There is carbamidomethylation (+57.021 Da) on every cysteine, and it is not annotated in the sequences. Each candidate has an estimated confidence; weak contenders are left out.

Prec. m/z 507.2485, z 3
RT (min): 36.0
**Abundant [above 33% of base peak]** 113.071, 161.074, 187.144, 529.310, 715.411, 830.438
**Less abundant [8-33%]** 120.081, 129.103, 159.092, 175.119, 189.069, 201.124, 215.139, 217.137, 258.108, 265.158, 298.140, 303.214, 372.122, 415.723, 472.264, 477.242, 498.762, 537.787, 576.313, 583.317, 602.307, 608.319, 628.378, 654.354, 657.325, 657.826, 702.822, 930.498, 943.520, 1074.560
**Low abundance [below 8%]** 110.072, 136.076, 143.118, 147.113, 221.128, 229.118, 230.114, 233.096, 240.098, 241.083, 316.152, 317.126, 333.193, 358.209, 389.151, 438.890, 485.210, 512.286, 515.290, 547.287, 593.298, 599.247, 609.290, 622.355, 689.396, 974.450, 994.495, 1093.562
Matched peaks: y1 +R at 175.119, y2 +K at 303.214, y4 +PE at 529.310, y4^2 at 265.158, y5 +V at 628.378, y6 +S at 715.411, y6^2 at 358.209, y7 +D at 830.438, y7^2 at 415.723, y8 +L at 943.520, y8^2 at 472.264, y9 +M at 1074.560, y9^2 at 537.787, y10^2 +E at 602.307, b2 +GM at 189.069, b3 +Q at 317.126, y4-17 at 512.286, y10-18^2 at 593.298, y11-18^2 at 657.325, y11-17^2 at 657.826, a2 at 161.074, internal LD-28 at 201.124, internal LD at 229.118, internal QE-28 at 230.114, internal QE-18 at 240.098, internal QE at 258.108, internal LDS-18 at 298.140, internal LDS at 316.152, internal MQE at 389.151
Candidates:
  GMQEMLDSVPEKR (99%)
PTMs: none
Monoisotopic mass: 1518.7170 Da
Error: +4.4 ppm
Share of listed intensity explained: 59%
Measured neutral mass: 1518.724 Da

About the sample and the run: Source species: Homo sapiens. Ion dissociation was performed by HCD.